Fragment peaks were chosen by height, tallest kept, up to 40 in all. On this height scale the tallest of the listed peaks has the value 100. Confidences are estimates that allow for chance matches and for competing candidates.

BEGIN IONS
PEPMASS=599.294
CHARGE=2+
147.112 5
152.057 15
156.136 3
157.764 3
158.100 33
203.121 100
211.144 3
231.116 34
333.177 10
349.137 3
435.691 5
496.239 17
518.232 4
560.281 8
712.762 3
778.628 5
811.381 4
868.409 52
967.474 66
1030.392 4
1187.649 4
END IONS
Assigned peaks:
ion	m/z
y1	147.11
y3	333.18
y4	496.24
y7	811.38
y8	868.41
y9	967.47
b2	231.12
a2	203.12
Rank 1: MVVGESVYGEK
Match probability: 99%
Modifications: none
Chemical formula: C52H84N12O18S
Monoisotopic mass: 1196.5747 Da
Intensity explained: 76%
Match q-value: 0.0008
Source protein: rRNA 2'-O-methyltransferase fibrillarin (fib-1, Q22053)
Residues: 142-152
Neutral mass: 1196.573 Da
Cleavage: one end was not made by the enzyme
Stretches of unproven order: M1-V2, E5-V7, G9-E10

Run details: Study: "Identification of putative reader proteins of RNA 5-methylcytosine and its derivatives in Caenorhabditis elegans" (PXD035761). Source species: Caenorhabditis elegans. Sample details: material: whole worm lysate, RNA bait pulldown; time: gravid adult; medium: NGM plates with E. coli HB101. Digested with trypsin. Mass spectrometer used: Q Exactive. Fragment m/z values are singly charged equivalents where a charge could be assigned, and as recorded otherwise.